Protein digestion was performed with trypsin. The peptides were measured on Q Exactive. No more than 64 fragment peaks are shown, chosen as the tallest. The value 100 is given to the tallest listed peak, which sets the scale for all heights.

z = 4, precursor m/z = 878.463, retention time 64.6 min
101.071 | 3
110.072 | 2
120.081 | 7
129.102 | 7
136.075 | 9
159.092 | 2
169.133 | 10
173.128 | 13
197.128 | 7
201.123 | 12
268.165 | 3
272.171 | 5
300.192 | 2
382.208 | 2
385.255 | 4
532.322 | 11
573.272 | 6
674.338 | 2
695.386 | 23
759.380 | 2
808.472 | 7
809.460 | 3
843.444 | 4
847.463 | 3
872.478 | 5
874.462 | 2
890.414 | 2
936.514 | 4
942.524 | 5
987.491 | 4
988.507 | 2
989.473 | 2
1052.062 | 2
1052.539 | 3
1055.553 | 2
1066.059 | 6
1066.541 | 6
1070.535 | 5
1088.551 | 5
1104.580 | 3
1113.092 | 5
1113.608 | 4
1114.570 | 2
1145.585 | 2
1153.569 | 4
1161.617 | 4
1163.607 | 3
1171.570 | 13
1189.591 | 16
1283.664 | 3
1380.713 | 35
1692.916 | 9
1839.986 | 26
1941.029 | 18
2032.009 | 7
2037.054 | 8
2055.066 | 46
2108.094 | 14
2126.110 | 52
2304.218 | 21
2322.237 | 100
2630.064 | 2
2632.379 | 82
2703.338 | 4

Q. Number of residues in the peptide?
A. 31 residues long.

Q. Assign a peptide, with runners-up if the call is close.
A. SLVDTKDIDTTPVANTFGRVPPSYQLYFIPR, probability 99%

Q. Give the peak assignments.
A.
272.17,y2
385.26,y3
532.32,y4
695.39,y5
808.47,y6
936.51,y7
1283.66,y10
1380.71,y11
1692.92,y14
1839.99,y15
1941.03,y16
2055.07,y17
2126.11,y18
1113.09,y19^2
2322.24,y20
1161.62,y20^2
201.12,b2
300.19,b3
759.38,b7
872.48,b8
987.49,b9
1088.55,b10
1189.59,b11
2032.01,b19
1066.06,b20^2
1114.57,b21^2
2703.34,b25
809.46,y13-18^2
2037.05,y17-18
2108.09,y18-18
1104.58,y19-17^2
2304.22,y20-18
1070.54,b10-18
1171.57,b11-18
173.13,a2
169.13,internal-PV-28
197.13,internal-PV
268.17,internal-PVA
382.21,internal-PVAN
101.07,imm. Q
120.08,imm. F
136.08,imm. Y

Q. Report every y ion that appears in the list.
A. y2, y3, y4, y5, y6, y7, y10, y11, y14, y15, y16, y17, y18, y19 and y20.

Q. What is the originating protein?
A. Cytochrome P450 2C55 (Cyp2c55, Q9D816), residues 460 to 490.